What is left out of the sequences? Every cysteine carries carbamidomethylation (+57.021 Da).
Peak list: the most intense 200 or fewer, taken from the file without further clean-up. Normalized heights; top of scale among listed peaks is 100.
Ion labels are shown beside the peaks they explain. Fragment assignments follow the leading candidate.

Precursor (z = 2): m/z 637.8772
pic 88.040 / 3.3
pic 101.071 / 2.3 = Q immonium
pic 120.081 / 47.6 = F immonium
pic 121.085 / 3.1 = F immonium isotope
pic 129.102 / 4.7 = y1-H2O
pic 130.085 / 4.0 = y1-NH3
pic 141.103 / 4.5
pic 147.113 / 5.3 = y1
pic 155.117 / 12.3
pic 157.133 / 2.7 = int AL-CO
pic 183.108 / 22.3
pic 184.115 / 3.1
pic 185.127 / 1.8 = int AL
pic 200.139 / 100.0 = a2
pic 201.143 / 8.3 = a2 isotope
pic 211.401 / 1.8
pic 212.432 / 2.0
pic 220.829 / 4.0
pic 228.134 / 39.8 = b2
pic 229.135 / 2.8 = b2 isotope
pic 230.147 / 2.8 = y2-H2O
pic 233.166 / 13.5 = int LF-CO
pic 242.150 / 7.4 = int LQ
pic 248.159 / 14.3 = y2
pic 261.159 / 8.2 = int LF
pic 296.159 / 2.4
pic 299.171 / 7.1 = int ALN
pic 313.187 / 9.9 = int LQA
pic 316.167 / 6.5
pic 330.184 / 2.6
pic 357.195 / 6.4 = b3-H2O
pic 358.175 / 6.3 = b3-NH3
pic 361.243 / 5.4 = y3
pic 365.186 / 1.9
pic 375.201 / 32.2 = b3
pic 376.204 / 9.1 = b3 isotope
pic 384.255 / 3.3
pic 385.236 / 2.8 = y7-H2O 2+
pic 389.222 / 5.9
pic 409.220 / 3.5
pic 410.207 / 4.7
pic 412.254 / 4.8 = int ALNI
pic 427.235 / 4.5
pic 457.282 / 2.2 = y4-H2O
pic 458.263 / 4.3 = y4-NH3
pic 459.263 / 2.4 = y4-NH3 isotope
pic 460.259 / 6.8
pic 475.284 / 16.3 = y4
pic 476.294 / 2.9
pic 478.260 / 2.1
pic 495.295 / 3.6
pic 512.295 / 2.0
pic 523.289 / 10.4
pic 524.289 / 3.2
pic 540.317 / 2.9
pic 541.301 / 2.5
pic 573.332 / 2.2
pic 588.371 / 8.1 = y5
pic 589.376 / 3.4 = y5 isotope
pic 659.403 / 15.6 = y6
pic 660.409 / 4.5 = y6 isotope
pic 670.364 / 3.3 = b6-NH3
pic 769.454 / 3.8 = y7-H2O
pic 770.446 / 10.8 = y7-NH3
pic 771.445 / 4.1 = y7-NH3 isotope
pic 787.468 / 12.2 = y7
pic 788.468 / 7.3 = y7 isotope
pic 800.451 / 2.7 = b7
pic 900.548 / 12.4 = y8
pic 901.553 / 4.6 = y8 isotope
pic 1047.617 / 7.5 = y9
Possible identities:
* NLFLQALNITK (prob. 99%)
Modified residues: none | Intensity explained: 79% | Backbone bonds with an ion: 9 of 10 | Protein: Beta sliding clamp (dnaN, P59651) | Position in protein: 9-19

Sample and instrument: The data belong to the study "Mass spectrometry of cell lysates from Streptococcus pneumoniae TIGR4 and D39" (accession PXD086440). The study's record names Streptococcus pneumoniae TIGR4 and Streptococcus pneumoniae D39. Sample conditions: strain: D39; genotype: wild type; material: cell lysate; extract: size-exclusion fractions 4-5, >10 kDa, SDS-PAGE band. Digestion of the proteins employed trypsin. Acquired on Q Exactive HF.